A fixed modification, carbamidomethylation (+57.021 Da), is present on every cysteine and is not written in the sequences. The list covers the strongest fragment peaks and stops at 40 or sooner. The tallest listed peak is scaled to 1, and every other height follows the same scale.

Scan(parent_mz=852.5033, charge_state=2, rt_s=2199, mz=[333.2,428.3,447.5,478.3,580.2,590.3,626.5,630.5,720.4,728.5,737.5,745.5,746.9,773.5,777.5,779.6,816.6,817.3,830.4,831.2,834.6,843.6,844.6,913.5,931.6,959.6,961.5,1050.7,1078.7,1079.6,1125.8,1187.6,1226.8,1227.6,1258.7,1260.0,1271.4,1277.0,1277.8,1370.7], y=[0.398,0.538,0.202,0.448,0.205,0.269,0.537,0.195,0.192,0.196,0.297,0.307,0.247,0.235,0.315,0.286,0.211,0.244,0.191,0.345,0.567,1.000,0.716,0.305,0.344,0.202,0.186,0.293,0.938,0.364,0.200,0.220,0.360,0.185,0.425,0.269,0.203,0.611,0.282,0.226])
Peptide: ALHRPAVVSFPTPIAK
ID confidence: 0.99
Lower-ranked matches: n/a
Elemental formula: C80H130N22O19
Theoretical neutral mass: 1702.9883 Da
Precursor mass error: +2.2 ppm
Bond coverage: 7 of 15
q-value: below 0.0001
Taxon: Cutibacterium granulosum
Measured neutral mass: 1702.992 Da
Ions assigned: 843.6 precursor-H2O++, 1078.7 b10, 428.3 y4, 626.5 y6, 478.3 b4, 1258.7 b12-H2O, 1079.6 b10 M+1, 1226.8 y12, 931.6 b9, 745.5 b7, 1050.7 a10, 779.6 b15++, 817.3 y15++, 773.5 y7, 816.6 a8, 959.6 y9, 728.5 b7-NH3

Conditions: Organism of origin: Cutibacterium granulosum DSM 20700. Digestion: trypsin. Acquisition: CID on Orbitrap Fusion Lumos. MS2 resolution: low (0.5 m/z tolerance).